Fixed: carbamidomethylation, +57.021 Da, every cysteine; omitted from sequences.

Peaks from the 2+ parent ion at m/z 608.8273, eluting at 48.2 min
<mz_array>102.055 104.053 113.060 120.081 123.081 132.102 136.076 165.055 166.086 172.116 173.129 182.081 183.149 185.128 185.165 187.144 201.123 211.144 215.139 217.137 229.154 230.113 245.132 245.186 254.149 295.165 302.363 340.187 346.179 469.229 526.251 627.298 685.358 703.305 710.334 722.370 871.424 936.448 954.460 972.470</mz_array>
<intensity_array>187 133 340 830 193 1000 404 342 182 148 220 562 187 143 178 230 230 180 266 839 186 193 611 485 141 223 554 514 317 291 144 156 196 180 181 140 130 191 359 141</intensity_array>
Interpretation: MLTPLEEGTIL, 0.50; else MLTPLEEGTII, 0.50
These differ only by I and L, which have the same mass.
Peak labels for the first candidate:
* 102.055 = Imm-E
* 104.053 = Imm-M
* 132.102 = y1
* 217.137 = a2
* 245.132 = b2
* 245.186 = y2
* 340.187 = internal PLE
* 346.179 = b3
* 469.229 = internal PLEE
* 526.251 = internal PLEEG
* 627.298 = internal PLEEGT
* 685.358 = b6
* 871.424 = b8
* 954.460 = b9-H2O
* 972.470 = b9

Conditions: Organism(s): Legionella pneumophila. The study asks how transmembrane-domain effectors of Legionella pneumophila are secreted by the type IVb (Dot/Icm) secretion system. Bacterial crude membranes were separated on a sucrose density gradient into 12 fractions, and fractions were analysed by in-gel digestion and LC-MS/MS to profile effector localisation. Some inner membrane samples were urea-extracted before analysis. Cleaved with trypsin. The fragmentation method was HCD, and the measurements were made on Q Exactive.